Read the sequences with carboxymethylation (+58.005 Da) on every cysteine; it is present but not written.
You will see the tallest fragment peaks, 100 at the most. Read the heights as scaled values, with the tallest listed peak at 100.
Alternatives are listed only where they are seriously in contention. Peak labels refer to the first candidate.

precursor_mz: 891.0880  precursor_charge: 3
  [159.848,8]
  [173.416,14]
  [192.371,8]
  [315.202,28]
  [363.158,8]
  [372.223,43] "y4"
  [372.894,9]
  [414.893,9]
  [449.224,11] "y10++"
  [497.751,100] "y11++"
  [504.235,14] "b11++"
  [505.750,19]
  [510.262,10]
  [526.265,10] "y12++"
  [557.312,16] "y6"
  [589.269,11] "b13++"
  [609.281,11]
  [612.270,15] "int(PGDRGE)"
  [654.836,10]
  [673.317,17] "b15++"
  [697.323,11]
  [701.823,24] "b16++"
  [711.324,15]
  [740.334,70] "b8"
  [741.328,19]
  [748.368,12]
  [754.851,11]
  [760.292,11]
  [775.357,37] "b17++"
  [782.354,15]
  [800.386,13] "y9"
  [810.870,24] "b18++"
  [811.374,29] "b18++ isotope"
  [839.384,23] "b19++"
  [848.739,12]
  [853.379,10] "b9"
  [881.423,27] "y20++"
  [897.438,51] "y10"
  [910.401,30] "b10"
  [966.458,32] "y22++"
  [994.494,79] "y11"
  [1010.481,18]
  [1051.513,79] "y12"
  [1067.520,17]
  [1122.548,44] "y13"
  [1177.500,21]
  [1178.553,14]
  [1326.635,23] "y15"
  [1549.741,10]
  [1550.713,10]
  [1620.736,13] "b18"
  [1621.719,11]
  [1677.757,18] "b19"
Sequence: GAPGDRGEP[Oxidation]GPP[Oxidation]GPAGFAGPPGADGQPGAK
Probability correct: 35%
Next best: n/a

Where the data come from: In terms of species, the sample is from Homo sapiens. The study tests whether conditioned medium from human adipose-derived mesenchymal stromal cells promotes fibrosis resolution in vitro, and whether cytokine priming of the cells enhances this effect. The secreted proteome of resting and cytokine-primed stromal cell conditioned medium from four donors was profiled by label-free LC-MS/MS. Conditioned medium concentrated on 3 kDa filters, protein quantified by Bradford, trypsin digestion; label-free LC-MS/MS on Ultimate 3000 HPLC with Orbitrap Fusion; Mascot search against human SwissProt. The sample: strain: adipose-derived mesenchymal stromal cells; material: conditioned medium; treatment: none (resting); extract: proteins retained on 3 kDa filter. enzyme=trypsin. Note that the instrument was Orbitrap Fusion.